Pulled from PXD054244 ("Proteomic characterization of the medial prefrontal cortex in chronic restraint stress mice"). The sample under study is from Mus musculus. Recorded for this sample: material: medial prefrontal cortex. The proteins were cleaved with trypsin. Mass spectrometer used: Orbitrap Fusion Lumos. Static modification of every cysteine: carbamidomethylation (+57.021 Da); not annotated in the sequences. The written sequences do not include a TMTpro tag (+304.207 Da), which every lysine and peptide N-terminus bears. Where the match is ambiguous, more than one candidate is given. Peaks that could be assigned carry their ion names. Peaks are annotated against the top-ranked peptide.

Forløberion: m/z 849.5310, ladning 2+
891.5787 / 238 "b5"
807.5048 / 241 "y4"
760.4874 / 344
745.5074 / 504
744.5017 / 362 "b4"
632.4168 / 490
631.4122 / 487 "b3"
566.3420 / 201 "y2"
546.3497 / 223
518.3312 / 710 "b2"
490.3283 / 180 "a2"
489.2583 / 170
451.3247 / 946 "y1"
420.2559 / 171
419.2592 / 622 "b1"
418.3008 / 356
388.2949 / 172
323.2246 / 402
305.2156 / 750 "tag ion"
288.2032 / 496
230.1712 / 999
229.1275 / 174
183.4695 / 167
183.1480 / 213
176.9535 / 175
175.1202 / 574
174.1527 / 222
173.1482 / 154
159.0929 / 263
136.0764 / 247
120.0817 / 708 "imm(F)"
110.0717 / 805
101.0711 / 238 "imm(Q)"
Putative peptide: NVLLFLQDK, very strong
Theoretical neutral mass: 1697.0373 Da
Cleavages seen: 7 of 8
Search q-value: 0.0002
Protein: V-type proton ATPase subunit S1 (Atp6ap1, Q9R1Q9)
Protein positions: 82-90
Observed mass: 1697.047 Da
Stretches of unproven order: L6-Q7